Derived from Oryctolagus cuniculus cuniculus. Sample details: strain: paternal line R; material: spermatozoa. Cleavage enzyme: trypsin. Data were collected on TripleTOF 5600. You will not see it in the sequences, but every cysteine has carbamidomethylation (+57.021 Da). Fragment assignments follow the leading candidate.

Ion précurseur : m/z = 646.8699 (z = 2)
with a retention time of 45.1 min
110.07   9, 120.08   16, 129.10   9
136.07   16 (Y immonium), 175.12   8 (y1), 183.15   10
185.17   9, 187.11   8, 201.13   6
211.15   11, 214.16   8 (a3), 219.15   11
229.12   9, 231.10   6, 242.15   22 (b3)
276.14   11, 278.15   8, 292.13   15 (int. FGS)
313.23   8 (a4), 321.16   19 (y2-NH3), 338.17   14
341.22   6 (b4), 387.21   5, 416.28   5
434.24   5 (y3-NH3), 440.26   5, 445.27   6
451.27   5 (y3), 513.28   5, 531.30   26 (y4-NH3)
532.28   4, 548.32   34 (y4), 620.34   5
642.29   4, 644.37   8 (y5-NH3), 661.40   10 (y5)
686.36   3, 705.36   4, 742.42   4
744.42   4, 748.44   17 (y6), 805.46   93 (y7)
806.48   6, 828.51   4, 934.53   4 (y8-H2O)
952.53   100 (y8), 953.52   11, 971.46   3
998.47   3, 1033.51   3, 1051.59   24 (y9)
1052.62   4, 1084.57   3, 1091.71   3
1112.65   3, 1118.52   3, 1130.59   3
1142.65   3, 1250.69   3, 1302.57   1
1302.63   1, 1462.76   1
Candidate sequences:
* AGIVFGSLPIYR (very high, 99%)
Modifications: none
Elemental formula: C62H97N15O15
Error: -2.8 ppm
Bond coverage: 8 of 11
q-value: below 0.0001
Precursor neutral mass: 1291.725 Da